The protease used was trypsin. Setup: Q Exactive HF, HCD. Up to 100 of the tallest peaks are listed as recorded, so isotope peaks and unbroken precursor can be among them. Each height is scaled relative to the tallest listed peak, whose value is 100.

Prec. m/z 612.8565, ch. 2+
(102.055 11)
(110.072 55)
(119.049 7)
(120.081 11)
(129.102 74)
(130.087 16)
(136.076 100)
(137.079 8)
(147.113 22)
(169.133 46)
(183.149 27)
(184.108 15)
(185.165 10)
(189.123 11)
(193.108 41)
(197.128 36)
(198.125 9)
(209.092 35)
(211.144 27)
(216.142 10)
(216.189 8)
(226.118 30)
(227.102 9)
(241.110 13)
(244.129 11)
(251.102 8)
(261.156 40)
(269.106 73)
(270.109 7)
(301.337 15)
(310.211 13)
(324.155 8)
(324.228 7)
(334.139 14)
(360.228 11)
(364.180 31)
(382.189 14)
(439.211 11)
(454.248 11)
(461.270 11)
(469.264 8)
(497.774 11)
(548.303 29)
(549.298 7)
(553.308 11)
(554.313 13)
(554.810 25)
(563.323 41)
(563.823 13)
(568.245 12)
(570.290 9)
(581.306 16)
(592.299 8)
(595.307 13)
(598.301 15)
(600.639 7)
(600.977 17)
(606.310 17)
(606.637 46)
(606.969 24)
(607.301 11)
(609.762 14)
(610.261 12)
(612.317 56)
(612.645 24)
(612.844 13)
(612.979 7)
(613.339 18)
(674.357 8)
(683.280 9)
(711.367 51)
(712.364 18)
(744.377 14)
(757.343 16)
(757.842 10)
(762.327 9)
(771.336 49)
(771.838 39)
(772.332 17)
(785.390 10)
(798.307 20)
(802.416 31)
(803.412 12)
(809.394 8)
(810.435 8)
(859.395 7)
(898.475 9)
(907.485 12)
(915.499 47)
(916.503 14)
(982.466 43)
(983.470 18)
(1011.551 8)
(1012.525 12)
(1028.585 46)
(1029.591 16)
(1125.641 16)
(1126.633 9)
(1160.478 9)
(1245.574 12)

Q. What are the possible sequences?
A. VPLIQRGSANGL (confidence 99%)

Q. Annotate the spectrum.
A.
169.133 a2
189.123 y2
197.128 b2
310.211 b3
324.228 int PLI
554.313 y11-H2O²⁺
554.810 y11-NH3²⁺
563.323 y11²⁺
563.823 y11²⁺ M+1
674.357 y7
785.390 y8-NH3
802.416 y8
803.412 y8 M+1
898.475 y9-NH3
915.499 y9
916.503 y9 M+1
1011.551 y10-NH3
1028.585 y10
1029.591 y10 M+1
1125.641 y11
Likely co-fragmented peptide: HMLGEDDYTRPPEPVYSTVNK [z=4] - y1 147.113, y2 261.156, b2 269.106, b3 382.189, b4 439.211, y4 461.270, y5 548.303, b6 683.280, y6 711.367, b7 798.307, y7 810.435, y8 907.485